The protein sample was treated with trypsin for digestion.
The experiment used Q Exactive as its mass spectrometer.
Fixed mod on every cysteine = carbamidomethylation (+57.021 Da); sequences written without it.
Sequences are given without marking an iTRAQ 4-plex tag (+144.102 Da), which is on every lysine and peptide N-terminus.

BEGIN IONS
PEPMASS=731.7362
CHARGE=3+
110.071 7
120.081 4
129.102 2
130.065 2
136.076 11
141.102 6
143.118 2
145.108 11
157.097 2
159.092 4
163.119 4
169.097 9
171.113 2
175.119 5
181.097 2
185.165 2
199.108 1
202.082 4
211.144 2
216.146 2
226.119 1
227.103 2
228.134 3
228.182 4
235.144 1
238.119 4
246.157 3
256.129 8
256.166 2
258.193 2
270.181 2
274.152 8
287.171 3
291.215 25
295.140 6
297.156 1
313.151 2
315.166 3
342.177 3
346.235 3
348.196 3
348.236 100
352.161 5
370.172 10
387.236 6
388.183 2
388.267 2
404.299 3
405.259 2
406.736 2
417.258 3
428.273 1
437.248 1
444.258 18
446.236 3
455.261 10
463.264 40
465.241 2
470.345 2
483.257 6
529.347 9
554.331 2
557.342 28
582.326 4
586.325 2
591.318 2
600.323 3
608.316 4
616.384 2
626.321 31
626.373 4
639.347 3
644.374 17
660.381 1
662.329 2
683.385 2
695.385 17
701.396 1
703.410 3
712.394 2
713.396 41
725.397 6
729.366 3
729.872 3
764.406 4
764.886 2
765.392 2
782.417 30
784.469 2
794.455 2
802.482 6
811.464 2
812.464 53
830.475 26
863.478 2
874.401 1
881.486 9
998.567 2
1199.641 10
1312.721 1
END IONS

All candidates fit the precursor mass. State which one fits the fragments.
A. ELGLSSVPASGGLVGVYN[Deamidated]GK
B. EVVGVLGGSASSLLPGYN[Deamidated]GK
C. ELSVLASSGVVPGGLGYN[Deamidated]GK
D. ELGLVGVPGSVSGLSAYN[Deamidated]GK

(A)
The b and y ions that match come to 16 for A, 6 for B, 7 for C and 8 for D.

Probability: 0.99
Ions assigned:
- 129.102: internal VG-CO
- 136.076: immonium Y
- 141.102: internal PA-CO
- 143.118: internal LG-CO
- 145.108: intact tag
- 157.097: internal VG
- 169.097: internal PA
- 171.113: internal LG
- 202.082: internal SGG
- 228.134: internal GGL
- 238.119: internal PAS-H2O
- 246.157: a1
- 256.129: internal PAS
- 256.166: internal VGV
- 270.181: internal GLV
- 274.152: b1
- 291.215: y1
- 313.151: internal PASG
- 315.166: internal SGGL
- 348.236: y2
- 370.172: internal PASGG
- 387.236: b2
- 444.258: b3
- 446.236: y3-NH3
- 463.264: y3
- 483.257: internal PASGGL
- 529.347: a4
- 557.342: b4
- 608.316: y4-H2O
- 626.321: y4
- 644.374: b5
- 713.396: b6-H2O
- 725.397: y5
- 765.392: y6-NH3
- 782.417: y6
- 802.482: a7
- 812.464: b7-H2O
- 830.475: b7
- 881.486: y7
- 998.567: b9
- 1199.641: b12
- 1312.721: b13